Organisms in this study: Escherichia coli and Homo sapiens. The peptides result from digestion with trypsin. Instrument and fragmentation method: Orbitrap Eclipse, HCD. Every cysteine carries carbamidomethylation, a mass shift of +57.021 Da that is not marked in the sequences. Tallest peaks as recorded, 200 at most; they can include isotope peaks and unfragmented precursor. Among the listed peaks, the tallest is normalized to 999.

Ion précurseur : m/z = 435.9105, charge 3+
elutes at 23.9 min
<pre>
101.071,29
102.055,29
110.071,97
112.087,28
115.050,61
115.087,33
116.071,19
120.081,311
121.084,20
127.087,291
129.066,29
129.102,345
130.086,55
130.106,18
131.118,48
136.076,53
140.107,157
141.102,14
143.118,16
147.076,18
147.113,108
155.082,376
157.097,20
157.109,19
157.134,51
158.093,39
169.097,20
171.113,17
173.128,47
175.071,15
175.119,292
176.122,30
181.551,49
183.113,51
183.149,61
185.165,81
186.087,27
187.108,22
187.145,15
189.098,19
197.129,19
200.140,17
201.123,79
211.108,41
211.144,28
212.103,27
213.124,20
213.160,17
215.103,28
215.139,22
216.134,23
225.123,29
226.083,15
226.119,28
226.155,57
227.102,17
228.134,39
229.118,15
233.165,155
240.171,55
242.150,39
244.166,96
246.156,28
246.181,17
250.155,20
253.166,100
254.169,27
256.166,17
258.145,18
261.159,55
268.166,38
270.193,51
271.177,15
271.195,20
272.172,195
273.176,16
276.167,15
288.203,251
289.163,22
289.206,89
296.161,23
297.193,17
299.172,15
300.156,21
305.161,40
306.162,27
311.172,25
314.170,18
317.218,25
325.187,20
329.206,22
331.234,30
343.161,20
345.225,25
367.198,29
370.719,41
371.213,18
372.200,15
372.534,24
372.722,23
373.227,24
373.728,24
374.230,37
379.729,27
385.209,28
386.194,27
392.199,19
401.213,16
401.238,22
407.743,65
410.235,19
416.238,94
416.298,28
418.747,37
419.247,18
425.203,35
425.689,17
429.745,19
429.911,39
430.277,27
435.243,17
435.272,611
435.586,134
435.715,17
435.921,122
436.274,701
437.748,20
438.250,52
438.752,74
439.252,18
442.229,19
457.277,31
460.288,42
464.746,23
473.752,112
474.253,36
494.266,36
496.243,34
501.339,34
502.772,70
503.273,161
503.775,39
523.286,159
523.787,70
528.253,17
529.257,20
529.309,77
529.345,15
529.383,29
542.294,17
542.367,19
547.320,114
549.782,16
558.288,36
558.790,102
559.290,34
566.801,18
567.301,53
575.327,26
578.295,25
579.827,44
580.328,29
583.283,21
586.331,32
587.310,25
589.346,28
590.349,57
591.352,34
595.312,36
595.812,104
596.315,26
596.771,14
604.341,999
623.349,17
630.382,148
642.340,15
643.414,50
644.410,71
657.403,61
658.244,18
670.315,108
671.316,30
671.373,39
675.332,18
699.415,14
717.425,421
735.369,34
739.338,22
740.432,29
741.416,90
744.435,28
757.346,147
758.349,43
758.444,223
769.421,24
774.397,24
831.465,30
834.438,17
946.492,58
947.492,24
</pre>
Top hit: FLVDSSKKEPR
Conf.: almost certain
Molecular formula: C58H96N16O18
Theoretical neutral mass: 1304.7089 Da
Explained intensity: 17%
Bonds covered: 10 of 10
From protein: Probable glutathione peroxidase 8 (GPX8, Q8TED1)
Precursor neutral mass: 1304.710 Da
Marked peaks:
* 120.081 = imm F
* 175.119 = y1
* 272.172 = y2
* 523.286 = y9^2
* 233.165 = a2
* 473.752 = y8^2
* 416.238 = y7^2
* 529.309 = y4
* 523.787 = y9^2+i
* 657.403 = y5
* 946.492 = y8
* 261.159 = b2
* 579.827 = y10^2
* 429.911 = p-18^3
* 158.093 = y1-17
* 474.253 = y8^2+i
* 176.122 = y1+i
* 831.465 = y7
* 580.328 = y10^2+i
* 102.055 = imm E
* 744.435 = y6
* 112.087 = imm R-17
* 947.492 = y8+i
* 372.722 = y6^2
* 464.746 = y8-18^2
* 329.206 = y5^2
* 121.084 = imm F+i
* 157.109 = y1-18
* 401.213 = y3
* 273.176 = y2+i